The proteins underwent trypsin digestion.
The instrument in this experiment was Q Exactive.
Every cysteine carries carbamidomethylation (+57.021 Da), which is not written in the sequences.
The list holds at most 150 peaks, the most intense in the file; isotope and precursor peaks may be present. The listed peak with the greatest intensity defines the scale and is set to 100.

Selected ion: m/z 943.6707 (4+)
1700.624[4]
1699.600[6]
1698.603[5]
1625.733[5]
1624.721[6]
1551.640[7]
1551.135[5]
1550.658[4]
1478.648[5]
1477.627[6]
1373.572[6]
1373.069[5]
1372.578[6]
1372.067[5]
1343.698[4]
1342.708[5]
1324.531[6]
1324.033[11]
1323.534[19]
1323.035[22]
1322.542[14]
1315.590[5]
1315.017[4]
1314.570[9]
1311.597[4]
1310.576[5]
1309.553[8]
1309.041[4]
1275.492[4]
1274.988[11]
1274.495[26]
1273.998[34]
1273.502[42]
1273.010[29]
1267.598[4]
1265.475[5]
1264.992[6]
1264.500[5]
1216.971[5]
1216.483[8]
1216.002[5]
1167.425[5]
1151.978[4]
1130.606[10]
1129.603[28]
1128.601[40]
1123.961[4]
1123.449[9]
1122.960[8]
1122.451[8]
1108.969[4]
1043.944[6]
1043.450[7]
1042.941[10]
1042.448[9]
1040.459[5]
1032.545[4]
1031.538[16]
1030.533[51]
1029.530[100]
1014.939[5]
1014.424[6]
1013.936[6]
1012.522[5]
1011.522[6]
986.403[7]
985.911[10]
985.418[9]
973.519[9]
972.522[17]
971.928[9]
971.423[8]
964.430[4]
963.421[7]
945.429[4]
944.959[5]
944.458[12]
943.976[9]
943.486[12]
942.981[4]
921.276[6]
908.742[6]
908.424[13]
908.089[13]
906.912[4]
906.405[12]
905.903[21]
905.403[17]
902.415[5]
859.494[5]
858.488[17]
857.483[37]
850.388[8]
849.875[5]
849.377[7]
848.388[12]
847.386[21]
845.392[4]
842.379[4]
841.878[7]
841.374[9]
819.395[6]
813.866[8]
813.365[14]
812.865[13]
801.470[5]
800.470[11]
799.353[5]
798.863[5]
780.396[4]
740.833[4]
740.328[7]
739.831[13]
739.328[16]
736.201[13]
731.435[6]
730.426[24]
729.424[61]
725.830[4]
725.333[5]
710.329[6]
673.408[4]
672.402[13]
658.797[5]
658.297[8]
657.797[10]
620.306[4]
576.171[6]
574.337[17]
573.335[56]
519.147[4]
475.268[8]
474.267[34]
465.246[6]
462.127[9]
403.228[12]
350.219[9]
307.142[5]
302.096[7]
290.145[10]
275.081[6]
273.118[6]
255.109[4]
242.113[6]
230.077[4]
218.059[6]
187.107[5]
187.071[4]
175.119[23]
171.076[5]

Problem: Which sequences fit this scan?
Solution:
1. LVHDMNHPPSGEYFGQCGGCGEDVVGDGAGVVALDR 99%

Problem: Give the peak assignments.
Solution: 175.119 (y1), 187.071 (GE internal), 218.059 (CG internal), 230.077 (GDG internal), 242.113 (PSG internal), 273.118 (y2-NH3), 275.081 (CGG internal), 290.145 (y2), 302.096 (GED internal), 350.219 (b3), 403.228 (y3), 462.127 (CGED internal), 465.246 (b4), 474.267 (y4), 475.268 (y4 M+1), 573.335 (y5), 574.337 (y5 M+1), 657.797 (b12++), 658.297 (b12++ M+1), 658.797 (b12++ M+2), 672.402 (y6), 673.408 (y6 M+1), 710.329 (b6), 729.424 (y7), 730.426 (y7 M+1), 731.435 (y7 M+2), 739.328 (b13++), 739.831 (b13++ M+1), 740.328 (b13++ M+2), 740.833 (b13++ M+3), 800.470 (y8), 801.470 (y8 M+1), 812.865 (b14++), 813.365 (b14++ M+1), 813.866 (b14++ M+2), 819.395 (a7), 841.374 (b15++), 841.878 (b15++ M+1), 842.379 (b15++ M+2), 847.386 (b7), 848.388 (b7 M+1), 857.483 (y9), 858.488 (y9 M+1), 859.494 (y9 M+2), 905.403 (b16++), 905.903 (b16++ M+1), 906.405 (b16++ M+2), 906.912 (b16++ M+3), 985.418 (b17++), 985.911 (b17++ M+1), 1011.522 (y11-H2O), 1012.522 (y11-H2O M+1), 1013.936 (b18++), 1029.530 (y11), 1030.533 (y11 M+1), 1031.538 (y11 M+2), 1032.545 (y11 M+3), 1042.448 (b19++), 1042.941 (b19++ M+1), 1043.450 (b19++ M+2), 1043.944 (b19++ M+3), 1122.451 (b20++), 1122.960 (b20++ M+1), 1128.601 (y12), 1129.603 (y12 M+1), 1130.606 (y12 M+2), 1273.010 (b23++), 1273.502 (b23++ M+1), 1273.998 (b23++ M+2), 1274.495 (b23++ M+3), 1322.542 (b24++), 1323.035 (b24++ M+1), 1323.534 (b24++ M+2), 1324.033 (b24++ M+3), 1372.067 (b25++), 1372.578 (b25++ M+1), 1373.069 (b25++ M+2), 1373.572 (b25++ M+3), 1624.721 (b14), 1625.733 (b14 M+1)

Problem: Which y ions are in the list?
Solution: y1, y2, y3, y4, y5, y6, y7, y8, y9, y11 and y12.

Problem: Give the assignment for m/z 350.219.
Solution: The identity of the m/z 350.219 peak is b3: the first 3 residues (LVH), charge 1+.

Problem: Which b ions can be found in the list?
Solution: b3, b4, b6, b7, b12, b13, b14, b15, b16, b17, b18, b19, b20, b23, b24 and b25.

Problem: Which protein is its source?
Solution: Thyroid receptor-interacting protein 6 (TRIP6, Q15654), residues 263 to 298.